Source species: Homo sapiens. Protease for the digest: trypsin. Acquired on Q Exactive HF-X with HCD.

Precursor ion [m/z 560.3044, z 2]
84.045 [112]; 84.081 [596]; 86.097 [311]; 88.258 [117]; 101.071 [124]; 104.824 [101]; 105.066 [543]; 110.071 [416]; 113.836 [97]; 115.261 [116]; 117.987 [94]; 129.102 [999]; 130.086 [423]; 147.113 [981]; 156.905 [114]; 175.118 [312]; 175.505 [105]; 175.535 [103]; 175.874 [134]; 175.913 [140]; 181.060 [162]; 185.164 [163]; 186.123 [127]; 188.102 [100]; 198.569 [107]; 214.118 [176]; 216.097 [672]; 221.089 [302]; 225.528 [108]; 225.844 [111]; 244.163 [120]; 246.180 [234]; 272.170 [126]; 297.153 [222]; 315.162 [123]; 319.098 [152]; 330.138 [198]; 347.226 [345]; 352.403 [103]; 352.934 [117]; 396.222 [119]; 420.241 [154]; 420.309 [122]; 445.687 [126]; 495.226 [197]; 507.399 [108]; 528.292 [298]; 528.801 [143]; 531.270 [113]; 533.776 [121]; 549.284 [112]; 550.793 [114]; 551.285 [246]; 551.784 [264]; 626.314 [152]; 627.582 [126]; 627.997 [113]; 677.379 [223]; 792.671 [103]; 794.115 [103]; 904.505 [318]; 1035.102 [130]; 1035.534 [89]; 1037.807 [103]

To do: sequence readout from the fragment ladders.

The precursor at m/z 560.3044, charge 2+, has a neutral mass of 1118.594 Da.

Reading the y ions from the C-terminus, with water plus a proton (19.018) as the start:
y1 147.113: +128.095 = K
y2 246.180: +99.067 = V
y4 420.241: +174.061 = possibly A + C, or S + S (order not shown)
y5 549.284: +129.043 = E
y6 677.379: +128.095 = K
y8 904.505: +227.126 = possibly A + R, or L/I + N, or Q + V (order not shown)
From the final y ion to the full peptide (MH+): 215.10 = possibly N + T, or Q + S (order not shown)

For the b series, read from the N-terminus and start from a proton (1.007):
b2 216.097: +215.090 = possibly N + T, or Q + S (order not shown)
b3 330.138: +114.041 = N

Joining the ladders at b 330.138 and y 677.379: 113.09 = L/I

Result: [gap 215.090]NLKE[gap 174.061]VK, incomplete where a mass is shown. Mass does not tell L from I, so L stands for either.

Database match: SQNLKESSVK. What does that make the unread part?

215.090: SQ, 215.091 by calculation
174.061: SS, 174.064 by calculation
Whole peptide: calculated 1118.593 Da, measured 1118.594.

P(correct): 99%
Marked peaks: 147.113 y1 | 246.180 y2 | 420.241 y4 | 549.284 y5 | 677.379 y6 | 904.505 y8 | 216.097 b2 | 330.138 b3 | 129.102 y1-H2O | 130.086 y1-NH3 | 531.270 y5-H2O | 188.102 a2 | 551.784 precursor-NH3++ | 84.045 immonium E-H2O | 84.081 immonium K-NH3 | 86.097 immonium L/I | 101.071 immonium Q